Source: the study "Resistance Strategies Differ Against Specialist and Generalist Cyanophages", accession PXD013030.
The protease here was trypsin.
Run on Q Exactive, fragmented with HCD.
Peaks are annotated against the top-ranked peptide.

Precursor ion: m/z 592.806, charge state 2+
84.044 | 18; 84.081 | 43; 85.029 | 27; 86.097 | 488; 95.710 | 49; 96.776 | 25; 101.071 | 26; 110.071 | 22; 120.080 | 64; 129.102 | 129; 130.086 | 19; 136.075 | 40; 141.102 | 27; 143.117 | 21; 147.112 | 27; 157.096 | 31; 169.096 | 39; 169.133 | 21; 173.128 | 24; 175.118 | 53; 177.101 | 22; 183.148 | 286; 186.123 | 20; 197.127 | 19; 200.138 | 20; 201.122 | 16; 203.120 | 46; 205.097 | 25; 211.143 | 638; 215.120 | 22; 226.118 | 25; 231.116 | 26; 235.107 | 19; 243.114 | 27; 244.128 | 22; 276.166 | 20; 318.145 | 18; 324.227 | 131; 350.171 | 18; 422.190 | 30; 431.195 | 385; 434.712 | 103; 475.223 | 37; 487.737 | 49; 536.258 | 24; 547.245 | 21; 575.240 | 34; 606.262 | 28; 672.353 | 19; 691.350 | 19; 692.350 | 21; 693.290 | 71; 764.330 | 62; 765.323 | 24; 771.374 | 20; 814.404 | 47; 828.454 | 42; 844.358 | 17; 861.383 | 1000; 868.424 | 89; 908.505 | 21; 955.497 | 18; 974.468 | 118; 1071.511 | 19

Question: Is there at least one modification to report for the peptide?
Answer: Negative.

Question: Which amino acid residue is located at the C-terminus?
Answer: Arginine, R.

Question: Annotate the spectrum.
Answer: 175.12 y(1)+ +R | 475.22 y(5)+ | 606.26 y(6)+ +M | 693.29 y(7)+ +S | 764.33 y(8)+ +A | 861.38 y(9)+ +P | 431.20 y(9)++ | 974.47 y(10)+ +I | 487.74 y(10)++ | 1071.51 y(11)+ +P | 536.26 y(11)++ | 211.14 b(2)+ +LP | 324.23 b(3)+ +I | 844.36 y(9)-NH3+ | 422.19 y(9)-H2O++ | 183.15 a(2)+ | 141.10 internal PA-CO | 169.10 internal PA | 84.04 E-H2O immonium | 86.10 L/I immonium

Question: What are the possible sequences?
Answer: LPIPASMGGGER
ID confidence: 0.99
Close rivals: none

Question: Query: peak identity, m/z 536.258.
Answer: m/z: 536.258 | Ion: y(11)++ | Description: the last 11 residues (PIPASMGGGER), charge 2+

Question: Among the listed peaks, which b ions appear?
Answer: b2 and b3.

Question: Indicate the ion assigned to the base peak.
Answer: For m/z 861.383, the assignment is y(9)+: the last 9 residues (PASMGGGER), charge 1+.

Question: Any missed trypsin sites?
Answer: Count: 0.